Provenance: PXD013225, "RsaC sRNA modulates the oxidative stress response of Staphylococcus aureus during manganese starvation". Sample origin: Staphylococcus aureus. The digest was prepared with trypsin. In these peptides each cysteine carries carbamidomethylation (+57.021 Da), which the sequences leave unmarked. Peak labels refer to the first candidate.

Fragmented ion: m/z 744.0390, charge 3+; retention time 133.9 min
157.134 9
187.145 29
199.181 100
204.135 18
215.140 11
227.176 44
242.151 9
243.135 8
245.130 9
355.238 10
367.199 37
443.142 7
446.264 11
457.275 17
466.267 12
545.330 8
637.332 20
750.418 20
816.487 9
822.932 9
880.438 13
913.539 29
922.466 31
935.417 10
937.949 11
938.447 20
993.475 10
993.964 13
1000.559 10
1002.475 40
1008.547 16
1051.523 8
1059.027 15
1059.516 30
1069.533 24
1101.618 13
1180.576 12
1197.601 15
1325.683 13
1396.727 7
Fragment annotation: 204.135 y2, 367.199 y3, 466.267 y4, 637.332 y6, 750.418 y7, 922.466 y9, 1069.533 y10, 1197.601 y11, 1325.683 y12, 1396.727 y13, 822.932 y15^2+, 880.438 y16^2+, 937.949 y17^2+, 1002.475 y18^2+, 1059.027 y19^2+, 227.176 b2, 1051.523 y10-H2O, 1180.576 y11-NH3, 993.475 y18-H2O^2+, 993.964 y18-NH3^2+, 199.181 a2, 215.140 LE-CO internal, 243.135 LE internal, 938.447 y17^2+ iso1
Proposed peptide: ILEDDTFAKQFGDLGNVYGK
Estimated confidence: very strong, 99%
Formula: C101H152N24O33; Theoretical neutral mass: 2229.0954 Da; Intensity explained: 69%; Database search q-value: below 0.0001; Protein: Thymidylate synthase (thyA, P67046); Organism: Staphylococcus aureus; Order taken from the database: T6-F7, G12-D13, G15-N16, G19-K20